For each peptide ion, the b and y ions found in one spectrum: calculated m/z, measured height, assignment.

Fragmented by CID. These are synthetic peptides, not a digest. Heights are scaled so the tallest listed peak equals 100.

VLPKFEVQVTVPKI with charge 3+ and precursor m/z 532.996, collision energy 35
179.128 1 y(3)++
213.160 13 b(2)+
260.197 1 y(2)+
279.186 1 y(5)++
293.192 1 b(5)++
310.213 1 b(3)+
328.721 2 y(6)++
357.250 10 y(3)+
392.750 4 y(7)++
407.247 1 b(7)++
438.307 1 b(4)+
442.284 3 y(8)++
456.318 7 y(4)+
471.276 10 b(8)++
506.806 2 y(9)++
520.811 13 b(9)++
557.366 20 y(5)+
571.334 6 b(10)++
580.340 1 y(10)++
585.376 1 b(5)+
620.869 2 b(11)++
644.387 1 y(11)++
656.434 11 y(6)+
669.395 1 b(12)++
692.914 100 y(12)++
714.419 1 b(6)+
733.443 3 b(13)++
749.456 1 y(13)++
784.493 2 y(7)+
813.487 3 b(7)+
883.561 1 y(8)+
941.545 4 b(8)+
1012.604 1 y(9)+
1040.614 1 b(9)+
1141.662 1 b(10)+
1159.672 1 y(10)+
1240.730 1 b(11)+

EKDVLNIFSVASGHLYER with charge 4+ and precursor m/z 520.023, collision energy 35
175.119 3 y(1)+
187.090 2 b(3)++
234.116 1 y(3)++
258.145 1 b(2)+
258.801 2 y(6)+++
293.166 1 b(5)++
304.162 1 y(2)+
311.491 1 y(8)+++
344.514 6 y(9)+++
350.187 2 b(6)++
359.188 4 y(5)++
373.524 11 y(10)+++
387.698 9 y(6)++
406.729 32 b(7)++
422.547 52 y(11)+++
431.214 24 y(7)++
460.242 19 y(12)+++
466.733 61 y(8)++
467.225 24 y(3)+
472.240 9 b(4)+
480.263 10 b(8)++
498.256 21 y(13)+++
537.623 2 b(15)+++
559.783 100 y(10)++
573.314 5 b(10)++
580.309 4 y(4)+
585.324 6 b(5)+
591.977 2 b(16)+++
607.316 6 y(16)+++
608.832 4 b(11)++
633.317 79 y(11)++
634.991 10 b(17)+++
650.014 3 y(17)+++
652.348 5 b(12)++
680.859 12 b(13)++
689.859 20 y(12)++
699.367 12 b(6)+
717.368 2 y(5)+
746.881 6 y(13)++
749.388 1 b(14)++
774.389 2 y(6)+
803.423 1 y(14)++
812.451 22 b(7)+
861.421 3 y(7)+
887.462 1 b(16)++
910.471 1 y(16)++
932.458 1 y(8)+
951.983 1 b(17)++
959.520 1 b(8)+
1046.552 1 b(9)+

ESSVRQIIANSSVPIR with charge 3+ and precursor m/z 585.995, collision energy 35
175.119 2 y(1)+
193.132 1 y(3)++
217.082 1 b(2)+
280.145 10 b(5)++
286.182 6 y(5)++
288.203 3 y(2)+
304.114 3 b(3)+
329.698 2 y(6)++
344.175 2 b(6)++
385.256 100 y(3)+
386.719 31 y(7)++
400.717 20 b(7)++
403.182 3 b(4)+
422.238 10 y(8)++
457.259 48 b(8)++
478.780 21 y(9)++
484.324 86 y(4)+
492.777 49 b(9)++
535.322 5 y(10)++
549.799 36 b(10)++
559.283 18 b(5)+
571.356 83 y(5)+
593.315 6 b(11)++
636.831 23 b(12)++
658.388 43 y(6)+
677.402 59 y(12)++
686.365 64 b(13)++
687.342 19 b(6)+
734.891 4 b(14)++
770.452 25 y(14)++
772.431 60 y(7)+
800.426 18 b(7)+
843.468 43 y(8)+
913.510 21 b(8)+
956.552 10 y(9)+
984.547 13 b(9)+
1069.636 1 y(10)+
1098.590 1 b(10)+
1197.695 1 y(11)+
1272.654 1 b(12)+
1353.796 1 y(12)+
1371.723 1 b(13)+

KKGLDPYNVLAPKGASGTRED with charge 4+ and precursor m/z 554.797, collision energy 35
213.799 1 b(6)+++
214.155 1 b(4)++
257.197 1 b(2)+
263.087 1 y(2)+
268.153 1 b(7)+++
271.668 3 b(5)++
289.132 1 y(5)++
306.168 1 b(8)+++
307.486 1 y(9)+++
314.219 1 b(3)+
320.195 1 b(6)++
332.648 1 y(6)++
339.837 1 y(10)+++
368.167 1 y(7)++
376.885 1 b(10)+++
396.678 1 y(8)++
401.727 18 b(7)++
419.188 1 y(3)+
427.303 2 b(4)+
432.915 1 b(12)+++
434.233 3 y(13)+++
458.748 20 b(8)++
460.725 6 y(9)++
472.248 3 y(14)+++
475.614 2 b(13)+++
494.621 7 b(14)+++
508.282 73 b(9)++
509.252 47 y(10)++
518.300 2 b(15)+++
520.236 2 y(4)+
526.602 2 y(15)+++
542.330 17 b(5)+
544.770 17 y(11)++
558.953 1 y(16)+++
564.824 12 b(10)++
566.318 3 b(17)+++
577.258 3 y(5)+
597.295 2 y(17)+++
600.343 9 b(11)++
601.312 100 y(12)++
639.382 2 b(6)+
648.869 1 b(12)++
650.846 40 y(13)++
652.034 14 b(19)+++
653.997 1 y(19)+++
664.290 3 y(6)+
695.048 2 b(20)+++
696.695 3 y(20)+++
707.868 61 y(14)++
712.917 2 b(13)++
735.327 1 y(7)+
741.427 1 b(14)++
776.946 2 b(15)++
789.400 4 y(15)++
792.348 4 y(8)+
802.446 7 b(7)+
820.462 1 b(16)++
837.926 6 y(16)++
895.439 1 y(17)++
899.497 1 b(18)++
916.489 3 b(8)+
920.443 1 y(9)+
977.547 1 b(19)++
980.492 1 y(19)++
1015.557 1 b(9)+
1017.496 2 y(10)+
1088.533 1 y(11)+
1128.641 1 b(10)+
1199.678 1 b(11)+
1201.617 1 y(12)+

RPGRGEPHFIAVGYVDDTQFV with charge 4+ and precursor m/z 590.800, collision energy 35
175.440 1 b(5)+++
254.161 3 b(2)+
262.656 1 b(5)++
265.155 100 y(2)+
296.491 1 b(8)+++
311.183 1 b(3)+
327.178 9 b(6)++
345.514 4 b(9)+++
383.209 14 b(10)+++
393.213 7 y(3)+
406.888 26 b(11)+++
439.911 57 b(12)+++
444.233 5 b(8)++
458.918 58 b(13)+++
467.284 3 b(4)+
494.261 6 y(4)+
513.272 78 b(14)+++
524.305 6 b(5)+
574.310 14 b(10)++
584.637 1 b(16)+++
609.288 4 y(5)+
609.828 21 b(11)++
622.980 18 b(17)+++
653.348 2 b(6)+
659.362 19 b(12)++
687.873 46 b(13)++
703.013 7 y(19)+++
724.315 27 y(6)+
735.364 3 y(20)+++
750.401 9 b(7)+
769.405 60 b(14)++
818.939 10 b(15)++
823.383 14 y(7)+
854.422 2 y(15)++
876.452 1 b(16)++
887.459 1 b(8)+
933.966 3 b(17)++
947.455 1 y(17)++
984.490 3 b(18)++
986.447 5 y(8)+
1025.505 3 y(18)++
1034.528 2 b(9)+
1043.468 7 y(9)+
1048.519 13 b(19)++
1142.536 1 y(10)+
1147.612 1 b(10)+
1213.573 1 y(11)+

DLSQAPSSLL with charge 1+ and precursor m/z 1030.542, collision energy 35
316.150 1 b(3)+
332.218 1 y(3)+
419.250 1 y(4)+
444.209 1 b(4)+
515.246 8 b(5)+
516.303 85 y(5)+
587.340 21 y(6)+
612.299 1 b(6)+
699.331 3 b(7)+
715.398 9 y(7)+
786.363 23 b(8)+
802.430 15 y(8)+
899.447 100 b(9)+
915.515 2 y(9)+

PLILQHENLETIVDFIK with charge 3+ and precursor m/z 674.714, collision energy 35
211.144 9 b(2)+
260.197 1 y(2)+
261.650 1 y(4)++
311.184 1 y(5)++
324.228 7 b(3)+
351.719 2 b(6)++
367.726 1 y(6)++
407.265 8 y(3)+
416.240 8 b(7)++
418.250 1 y(7)++
437.312 3 b(4)+
473.261 28 b(8)++
482.771 1 y(8)++
522.292 10 y(4)+
539.313 1 y(9)++
565.371 3 b(5)+
621.361 28 y(5)+
660.856 1 y(11)++
701.390 2 b(12)++
702.430 6 b(6)+
729.385 8 y(12)++
734.445 15 y(6)+
750.925 1 b(13)++
793.415 6 y(13)++
831.472 3 b(7)+
835.492 39 y(7)+
849.957 35 y(14)++
881.972 3 b(15)++
906.499 100 y(15)++
938.514 2 b(16)++
945.515 6 b(8)+
964.535 28 y(8)+
1058.599 4 b(9)+
1077.619 5 y(9)+
1187.642 3 b(10)+
1191.662 5 y(10)+
1288.690 1 b(11)+
1320.705 2 y(11)+
1401.774 1 b(12)+
1457.763 1 y(12)+
1500.842 1 b(13)+
1585.822 1 y(13)+
1615.869 1 b(14)+
1698.906 1 y(14)+

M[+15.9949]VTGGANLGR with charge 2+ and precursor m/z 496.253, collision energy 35
175.119 1 y(1)+
232.140 10 y(2)+
247.111 40 b(2)+
322.677 1 y(7)++
345.224 4 y(3)+
348.159 19 b(3)+
373.201 3 y(8)++
405.180 3 b(4)+
459.267 8 y(4)+
462.202 2 b(5)+
530.305 5 y(5)+
533.239 3 b(6)+
587.326 10 y(6)+
644.347 44 y(7)+
647.282 2 b(7)+
745.395 100 y(8)+
760.366 4 b(8)+
817.387 1 b(9)+
844.464 2 y(9)+

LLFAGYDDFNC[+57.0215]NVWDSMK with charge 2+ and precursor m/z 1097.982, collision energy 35
365.185 16 y(3)+
374.244 11 b(3)+
445.281 7 b(4)+
480.212 22 y(4)+
502.302 8 b(5)+
577.242 7 y(9)++
665.366 14 b(6)+
666.292 74 y(5)+
708.290 2 y(11)++
765.360 24 y(6)+
765.803 24 y(12)++
780.393 19 b(7)+
847.335 3 y(13)++
875.845 31 y(14)++
879.403 36 y(7)+
895.420 44 b(8)+
911.364 50 y(15)++
984.898 100 y(16)++
1039.434 43 y(8)+
1042.488 23 b(9)+
1153.476 38 y(9)+
1156.531 6 b(10)+
1300.545 47 y(10)+
1316.562 29 b(11)+
1415.572 55 y(11)+
1430.604 15 b(12)+
1529.673 45 b(13)+
1530.599 51 y(12)+
1693.662 39 y(13)+
1715.752 14 b(14)+
1750.684 61 y(14)+
1821.721 5 y(15)+
1830.779 10 b(15)+